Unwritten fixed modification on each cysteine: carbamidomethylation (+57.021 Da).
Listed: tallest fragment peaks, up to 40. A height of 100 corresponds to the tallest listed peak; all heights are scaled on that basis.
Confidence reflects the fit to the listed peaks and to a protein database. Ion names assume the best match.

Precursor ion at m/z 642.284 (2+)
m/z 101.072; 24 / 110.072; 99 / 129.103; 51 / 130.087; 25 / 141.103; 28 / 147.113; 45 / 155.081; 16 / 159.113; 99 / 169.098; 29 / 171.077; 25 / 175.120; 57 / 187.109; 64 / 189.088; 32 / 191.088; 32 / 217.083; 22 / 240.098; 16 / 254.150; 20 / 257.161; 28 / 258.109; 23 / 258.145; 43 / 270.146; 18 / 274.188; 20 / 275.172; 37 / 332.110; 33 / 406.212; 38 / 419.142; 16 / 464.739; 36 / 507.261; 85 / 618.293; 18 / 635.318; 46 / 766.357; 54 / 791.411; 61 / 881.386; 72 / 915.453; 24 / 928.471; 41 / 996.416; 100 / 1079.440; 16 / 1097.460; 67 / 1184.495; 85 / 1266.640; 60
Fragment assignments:
147.11  y1
275.17  y2
406.21  y3
507.26  y4
635.32  y5
766.36  y6
881.39  y7
996.42  y8
1097.46  y9
1184.50  y10
187.11  b2
129.10  y1-H2O
130.09  y1-NH3
257.16  y2-H2O
258.15  y2-NH3
618.29  y5-NH3
169.10  b2-H2O
270.15  b3-H2O
159.11  a2
171.08  internal-ST-H2O
189.09  internal-ST
217.08  internal-TD
332.11  internal-TDD
419.14  internal-STDD
101.07  immonium Q
Top hit: VSTDDMQTMQK
How sure: firm
Formula: C50H86N14O21S2
Share of listed intensity explained: 68%
Bonds covered: 10 of 10
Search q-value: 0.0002
Source protein: Acyl-homoserine lactone acylase QuiP (quiP, A0ABY3Z5H8)
Position in protein: 652-662

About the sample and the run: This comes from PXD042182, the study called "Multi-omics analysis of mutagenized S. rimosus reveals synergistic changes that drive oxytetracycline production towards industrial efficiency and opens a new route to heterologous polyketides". The sample was sourced from Streptomyces rimosus subsp. rimosus. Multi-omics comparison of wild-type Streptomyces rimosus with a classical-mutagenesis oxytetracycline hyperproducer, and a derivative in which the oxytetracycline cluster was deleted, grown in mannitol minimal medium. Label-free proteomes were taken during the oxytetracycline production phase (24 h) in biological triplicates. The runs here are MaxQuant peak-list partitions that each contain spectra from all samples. Sample conditions: material: cells. Proteolysis was carried out with trypsin. Data were collected on Q Exactive HF. Fragments with a clear isotope pattern were recalculated as singly charged ions.